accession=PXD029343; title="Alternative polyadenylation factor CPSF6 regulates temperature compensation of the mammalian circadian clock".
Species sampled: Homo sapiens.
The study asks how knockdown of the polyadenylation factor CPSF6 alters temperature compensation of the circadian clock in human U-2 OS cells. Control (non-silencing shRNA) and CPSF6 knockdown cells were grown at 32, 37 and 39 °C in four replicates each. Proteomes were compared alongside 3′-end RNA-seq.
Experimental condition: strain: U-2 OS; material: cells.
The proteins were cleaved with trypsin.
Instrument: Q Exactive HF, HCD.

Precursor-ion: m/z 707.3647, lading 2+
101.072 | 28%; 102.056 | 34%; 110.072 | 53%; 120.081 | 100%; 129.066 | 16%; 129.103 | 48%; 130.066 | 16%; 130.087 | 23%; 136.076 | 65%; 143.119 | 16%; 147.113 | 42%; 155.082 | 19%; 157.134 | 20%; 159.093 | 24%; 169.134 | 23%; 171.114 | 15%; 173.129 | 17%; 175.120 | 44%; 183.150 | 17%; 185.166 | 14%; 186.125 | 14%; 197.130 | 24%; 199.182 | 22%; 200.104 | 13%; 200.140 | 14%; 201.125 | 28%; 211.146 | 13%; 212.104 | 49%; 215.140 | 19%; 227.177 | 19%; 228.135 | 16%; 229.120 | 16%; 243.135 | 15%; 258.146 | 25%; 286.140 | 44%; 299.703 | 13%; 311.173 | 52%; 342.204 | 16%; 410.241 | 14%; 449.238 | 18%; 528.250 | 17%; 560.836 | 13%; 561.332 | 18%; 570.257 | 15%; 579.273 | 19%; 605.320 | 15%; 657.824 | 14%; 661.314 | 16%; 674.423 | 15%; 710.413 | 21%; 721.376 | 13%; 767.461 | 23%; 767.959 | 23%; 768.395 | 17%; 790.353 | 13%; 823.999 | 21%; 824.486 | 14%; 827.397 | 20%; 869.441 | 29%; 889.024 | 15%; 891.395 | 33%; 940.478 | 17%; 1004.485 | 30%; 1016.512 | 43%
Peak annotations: y1+ (147.11), y4+ (528.25), y6+ (790.35), y7+ (891.40), y8+ (1004.49), y11++ (657.82), b2+ (197.13), b3+ (311.17), b4+ (410.24), y1-H2O+ (129.10), y1-NH3+ (130.09), y7-CH4SO+ (827.40), y8-CH4SO+ (940.48), b8-NH3+ (869.44), b9-NH3+ (1016.51), a2+ (169.13), imm(F) (120.08)
Peptide: VPNVLTFDFM(+15.99)SK - 0.99
Elemental formula: C65H100N14O19S; Calculated mass: 1412.7010 Da; Explained intensity: 35%; Bonds covered: 8 of 11; Protein: ATP-dependent RNA helicase DHX33 (DHX33, Q9H6R0); Measured neutral mass: 1412.715 Da